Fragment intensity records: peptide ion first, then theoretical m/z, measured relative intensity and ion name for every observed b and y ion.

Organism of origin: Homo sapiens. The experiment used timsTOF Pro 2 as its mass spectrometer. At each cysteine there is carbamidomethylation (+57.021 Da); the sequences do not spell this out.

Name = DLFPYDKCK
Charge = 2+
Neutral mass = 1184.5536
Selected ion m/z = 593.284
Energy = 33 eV
ProductMz,Relative,Annotation
307.143,100,y2
376.187,16,b3
435.238,65,y3
550.265,74,y4
636.303,19,b5
713.329,59,y5
810.381,67,y6
957.450,48,y7
//

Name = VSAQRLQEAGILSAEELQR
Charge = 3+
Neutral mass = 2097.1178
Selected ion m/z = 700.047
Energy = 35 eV
ProductMz,Relative,Annotation
416.262,44,y3
492.267,96,b9²⁺
520.778,57,b10²⁺
542.305,58,b5
577.320,73,b11²⁺
655.389,41,b6
674.347,14,y5
745.384,14,y6
783.447,73,b7
832.416,34,y7
912.490,37,b8
945.500,71,y8
983.527,58,b9
1000.032,65,y18²⁺
1040.548,94,b10
1058.584,39,y9
1115.605,14,y10
1153.632,100,b11
1186.643,76,y11
//

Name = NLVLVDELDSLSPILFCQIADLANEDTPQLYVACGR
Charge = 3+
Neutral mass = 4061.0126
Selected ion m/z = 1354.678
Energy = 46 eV
ProductMz,Relative,Annotation
327.203,16,b3
392.171,38,y3
463.208,65,y4
532.271,38,y9²⁺
562.277,100,y5
704.830,68,y12²⁺
797.370,76,y14²⁺
838.424,36,y7
896.509,94,b8
911.425,43,y16²⁺
1011.536,33,b9
1063.535,92,y9
1098.568,46,b10
1211.652,35,b11
1221.065,57,y21²⁺
1279.610,36,y11
1298.684,16,b12
1426.191,16,y25²⁺
1508.821,19,b14
1522.695,35,y13
1593.733,38,y14
//

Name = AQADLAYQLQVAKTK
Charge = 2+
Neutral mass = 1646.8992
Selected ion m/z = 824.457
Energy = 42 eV
ProductMz,Relative,Annotation
200.103,100,b2
248.160,33,y2
376.255,13,y3
386.167,51,b4
447.293,100,y4
499.251,42,b5
546.361,27,y5
570.288,17,b6
674.420,76,y6
733.352,13,b7
787.504,60,y7
861.410,28,b8
915.562,15,y8
974.494,38,b9
1078.625,79,y9
1149.663,14,y10
1262.747,29,y11
1377.774,14,y12
1448.811,27,y13
//

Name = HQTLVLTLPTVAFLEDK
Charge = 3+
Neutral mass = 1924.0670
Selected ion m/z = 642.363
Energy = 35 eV
ProductMz,Relative,Annotation
262.140,24,y2
266.125,52,b2
367.172,9,b3
391.182,54,y3
397.232,10,b7²⁺
480.257,23,b4
504.266,100,y4
579.325,31,b5
651.335,43,y5
692.409,41,b6
722.372,10,y6
793.457,46,b7
821.440,10,y7
906.541,33,b8
922.488,23,y8
1019.541,85,y9
1132.625,24,y10
//

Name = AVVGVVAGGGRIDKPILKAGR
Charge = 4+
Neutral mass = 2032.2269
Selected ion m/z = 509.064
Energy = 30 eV
ProductMz,Relative,Annotation
232.140,13,y2
303.178,17,y3
327.203,39,b4
377.750,30,y7²⁺
431.272,33,y4
462.275,6,b11²⁺
518.817,7,b12²⁺
544.357,51,y5
657.441,59,y6
662.415,12,y12²⁺
690.925,34,y13²⁺
719.436,100,y14²⁺
754.493,37,y7
754.955,93,y15²⁺
804.489,75,y16²⁺
854.023,6,y17²⁺
882.534,25,y18²⁺
882.588,45,y8
981.602,7,y20²⁺
997.615,16,y9
1110.699,13,y10
//

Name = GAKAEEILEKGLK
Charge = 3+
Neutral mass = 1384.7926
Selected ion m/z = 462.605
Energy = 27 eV
ProductMz,Relative,Annotation
317.218,39,y3
328.198,29,b4
344.224,6,y6²⁺
350.187,7,b7²⁺
445.313,21,y4
457.241,35,b5
565.327,35,y10²⁺
574.356,16,y5
586.283,48,b6
687.440,100,y6
699.367,20,b7
812.451,32,b8
929.567,17,y8
941.494,6,b9
1058.609,18,y9
//

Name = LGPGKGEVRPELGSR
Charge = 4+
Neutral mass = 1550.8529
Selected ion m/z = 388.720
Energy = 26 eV
ProductMz,Relative,Annotation
319.172,45,y3
432.257,17,y4
457.264,52,y8²⁺
521.786,50,y9²⁺
550.296,100,y10²⁺
561.299,26,y5
614.344,73,y11²⁺
642.855,50,y12²⁺
658.352,63,y6
1042.564,10,y9
//